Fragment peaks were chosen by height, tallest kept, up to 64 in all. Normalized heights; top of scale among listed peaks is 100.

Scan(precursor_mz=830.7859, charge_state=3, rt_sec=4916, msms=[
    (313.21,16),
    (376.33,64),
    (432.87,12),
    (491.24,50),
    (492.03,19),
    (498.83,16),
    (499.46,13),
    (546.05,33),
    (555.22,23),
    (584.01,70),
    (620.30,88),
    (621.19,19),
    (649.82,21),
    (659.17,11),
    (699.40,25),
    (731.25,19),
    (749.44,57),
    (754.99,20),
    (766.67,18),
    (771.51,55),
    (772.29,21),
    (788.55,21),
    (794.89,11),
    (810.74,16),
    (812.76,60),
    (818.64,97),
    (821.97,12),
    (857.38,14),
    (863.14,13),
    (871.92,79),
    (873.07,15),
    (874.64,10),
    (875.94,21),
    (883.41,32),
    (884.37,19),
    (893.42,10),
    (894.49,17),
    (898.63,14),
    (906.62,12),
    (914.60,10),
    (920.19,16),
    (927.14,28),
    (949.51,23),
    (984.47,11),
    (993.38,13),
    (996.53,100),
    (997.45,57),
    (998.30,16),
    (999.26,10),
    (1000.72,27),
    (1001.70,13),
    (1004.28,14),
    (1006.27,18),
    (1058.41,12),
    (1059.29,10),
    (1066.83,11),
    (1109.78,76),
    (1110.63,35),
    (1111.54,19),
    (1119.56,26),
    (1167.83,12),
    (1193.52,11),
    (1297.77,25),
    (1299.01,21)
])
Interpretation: [TMT6plex]-LQDIIAILGMDELSEEDK[TMT6plex] - 99%
Elemental formula: C103[13C]8H186N22[15N]2O37S
Calculated monoisotopic mass: 2489.3341 Da
Taxon: Homo sapiens
Order taken from the database: L1-I4, I5-A6, D11-E12, L13-S14
Ion assignments:
  376.33 y1
  491.24 y2
  584.01 b9++
  620.30 y3
  621.19 y3 isotope
  649.82 b10++
  699.40 b4
  749.44 y4
  771.51 b12++
  871.92 b14++
  883.41 b6
  884.37 b6 isotope
  927.14 b15-H2O++
  949.51 y6
  996.53 b7
  997.45 b7 isotope
  1000.72 b16++
  1058.41 b17++
  1109.78 b8
  1110.63 b8 isotope
  1193.52 y8
  1297.77 b10

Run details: Sample source (organism): Homo sapiens. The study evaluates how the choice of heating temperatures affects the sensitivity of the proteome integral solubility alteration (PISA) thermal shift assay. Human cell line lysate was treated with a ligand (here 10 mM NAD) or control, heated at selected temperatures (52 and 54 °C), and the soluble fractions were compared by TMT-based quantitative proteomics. Conditions of this sample: material: cell line lysate. Proteins were digested with trypsin. Tandem mass spectra were obtained on Orbitrap Fusion by means of CID fragmentation. Low-resolution MS/MS; allow 0.5 m/z on fragment masses.